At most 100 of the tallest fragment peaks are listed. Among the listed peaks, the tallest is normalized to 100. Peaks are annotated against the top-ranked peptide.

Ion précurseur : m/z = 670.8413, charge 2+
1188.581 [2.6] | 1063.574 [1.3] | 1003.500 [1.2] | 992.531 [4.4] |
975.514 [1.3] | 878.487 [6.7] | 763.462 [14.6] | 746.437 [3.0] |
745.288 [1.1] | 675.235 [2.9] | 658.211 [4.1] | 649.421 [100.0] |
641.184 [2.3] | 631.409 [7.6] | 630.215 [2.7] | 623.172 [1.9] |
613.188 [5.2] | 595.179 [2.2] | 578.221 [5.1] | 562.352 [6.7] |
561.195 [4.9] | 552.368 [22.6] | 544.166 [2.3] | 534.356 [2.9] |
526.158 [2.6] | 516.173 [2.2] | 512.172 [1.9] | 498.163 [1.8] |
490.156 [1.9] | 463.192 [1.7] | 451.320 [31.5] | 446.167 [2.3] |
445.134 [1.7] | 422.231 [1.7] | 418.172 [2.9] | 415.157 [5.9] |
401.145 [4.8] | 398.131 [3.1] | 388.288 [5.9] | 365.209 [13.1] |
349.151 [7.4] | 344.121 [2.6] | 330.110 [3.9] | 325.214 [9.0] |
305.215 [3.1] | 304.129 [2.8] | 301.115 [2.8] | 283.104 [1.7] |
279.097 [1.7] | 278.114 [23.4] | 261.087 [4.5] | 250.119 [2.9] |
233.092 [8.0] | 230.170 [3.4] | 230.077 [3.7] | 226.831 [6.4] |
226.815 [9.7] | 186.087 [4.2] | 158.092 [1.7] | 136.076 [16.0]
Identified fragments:
451.320  y1 +K(+304.21)
552.368  y2 +T
649.421  y3 +P
763.462  y4 +N
878.487  y5 +D
992.531  y6 +N
1063.574  y7 +A
278.114  b2 +YN
349.151  b3 +A
463.192  b4 +N
578.221  b5 +D
534.356  y2-H2O
631.409  y3-H2O
746.437  y4-NH3
975.514  y6-NH3
261.087  b2-NH3
446.167  b4-NH3
561.195  b5-NH3
675.235  b6-NH3
250.119  a2
158.092  int NA-CO
186.087  int NA
230.077  int ND
301.115  int AND
344.121  int NDN
415.157  int NAND
136.076  Imm-Y
305.215  intact tag
Top candidate: YNANDNPTK(+304.21) - 0.99
Molecular formula: C51[13C]7H90N14[15N]2O20; Monoisotopic mass: 1339.6693 Da; Error: -0.9 ppm; Matched intensity: 70%; Stretches of unproven order: Y1-N2

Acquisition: Digestion protease: trypsin. Analysis was carried out on Orbitrap Fusion Lumos.